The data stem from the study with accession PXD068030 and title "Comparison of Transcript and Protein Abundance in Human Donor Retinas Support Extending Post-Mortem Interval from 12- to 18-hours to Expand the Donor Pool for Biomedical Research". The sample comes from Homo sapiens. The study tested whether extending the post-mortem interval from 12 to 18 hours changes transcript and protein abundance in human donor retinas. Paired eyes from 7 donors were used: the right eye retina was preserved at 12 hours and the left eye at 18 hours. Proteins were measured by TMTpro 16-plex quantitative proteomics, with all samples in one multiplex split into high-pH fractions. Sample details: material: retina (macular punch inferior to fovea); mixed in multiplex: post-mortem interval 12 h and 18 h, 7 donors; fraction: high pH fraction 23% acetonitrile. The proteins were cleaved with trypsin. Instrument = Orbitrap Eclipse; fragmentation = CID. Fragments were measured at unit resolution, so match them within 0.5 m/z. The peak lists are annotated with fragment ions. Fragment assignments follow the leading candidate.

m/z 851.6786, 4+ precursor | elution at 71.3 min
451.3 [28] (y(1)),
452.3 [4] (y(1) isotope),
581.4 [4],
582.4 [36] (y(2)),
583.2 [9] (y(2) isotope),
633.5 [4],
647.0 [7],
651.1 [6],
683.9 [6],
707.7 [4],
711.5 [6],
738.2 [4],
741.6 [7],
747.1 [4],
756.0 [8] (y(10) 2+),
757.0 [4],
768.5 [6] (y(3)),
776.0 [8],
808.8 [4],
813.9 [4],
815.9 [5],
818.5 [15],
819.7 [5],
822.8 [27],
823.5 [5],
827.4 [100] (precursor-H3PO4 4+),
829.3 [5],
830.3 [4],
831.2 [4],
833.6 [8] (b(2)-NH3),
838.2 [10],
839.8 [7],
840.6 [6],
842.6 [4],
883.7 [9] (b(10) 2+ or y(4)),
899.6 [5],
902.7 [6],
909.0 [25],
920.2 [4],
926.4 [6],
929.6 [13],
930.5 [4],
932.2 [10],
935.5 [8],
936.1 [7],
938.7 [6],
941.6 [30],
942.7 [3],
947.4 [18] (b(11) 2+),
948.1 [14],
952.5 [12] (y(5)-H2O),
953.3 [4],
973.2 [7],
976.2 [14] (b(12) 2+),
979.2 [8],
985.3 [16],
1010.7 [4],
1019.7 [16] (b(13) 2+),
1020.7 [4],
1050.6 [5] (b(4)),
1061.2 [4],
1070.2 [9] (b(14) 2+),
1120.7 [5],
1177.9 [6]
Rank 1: (+304.21)-K(+304.21)IAELEEEQSQGSTT(+79.97)NSDWMK(+304.21) (toss-up); alternatively (+304.21)-K(+304.21)IAELEEEQSQGSTTNS(+79.97)DWMK(+304.21) (long shot); alternatively (+304.21)-K(+304.21)IAELEEEQSQGST(+79.97)TNSDWMK(+304.21) (long shot); alternatively (+304.21)-K(+304.21)IAELEEEQSQGS(+79.97)TTNSDWMK(+304.21) (long shot)
Too few site-determining ions to place the modification firmly.
Source protein: Microtubule-associated protein 1B (MAP1B, P46821)
Organism: Homo sapiens
Measured neutral mass: 3402.685 Da